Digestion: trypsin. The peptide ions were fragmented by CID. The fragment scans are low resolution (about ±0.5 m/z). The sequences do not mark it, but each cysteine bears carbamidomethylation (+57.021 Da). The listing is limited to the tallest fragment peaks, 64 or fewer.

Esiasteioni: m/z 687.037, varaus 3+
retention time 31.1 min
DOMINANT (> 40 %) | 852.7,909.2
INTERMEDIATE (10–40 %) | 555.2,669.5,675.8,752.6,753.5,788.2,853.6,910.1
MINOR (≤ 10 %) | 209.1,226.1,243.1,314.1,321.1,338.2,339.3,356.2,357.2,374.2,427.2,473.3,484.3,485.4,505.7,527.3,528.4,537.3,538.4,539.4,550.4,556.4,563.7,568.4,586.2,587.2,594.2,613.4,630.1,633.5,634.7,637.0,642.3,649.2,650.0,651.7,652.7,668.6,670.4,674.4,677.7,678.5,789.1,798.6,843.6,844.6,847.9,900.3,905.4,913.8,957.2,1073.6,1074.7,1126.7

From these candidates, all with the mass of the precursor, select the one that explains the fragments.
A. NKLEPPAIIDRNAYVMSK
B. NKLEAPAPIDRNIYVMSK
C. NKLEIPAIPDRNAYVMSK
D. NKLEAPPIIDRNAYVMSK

B, peptide NKLEAPAPIDRNIYVMSK. Ion types: b and y; matched: 12 for A, 17 for B, 12 for C and 14 for D.

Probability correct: 0.99
Fragment annotation: 226.1 = b(2)-NH3+, 338.2 = b(3)-H2O+, 356.2 = b(3)+, 485.4 = b(4)+, 555.2 = y(9)-NH3++, 668.6 = y(11)++, 752.6 = y(13)++, 788.2 = y(14)++, 843.6 = y(15)-H2O++, 852.7 = y(15)++, 909.2 = y(16)++, 957.2 = b(17)++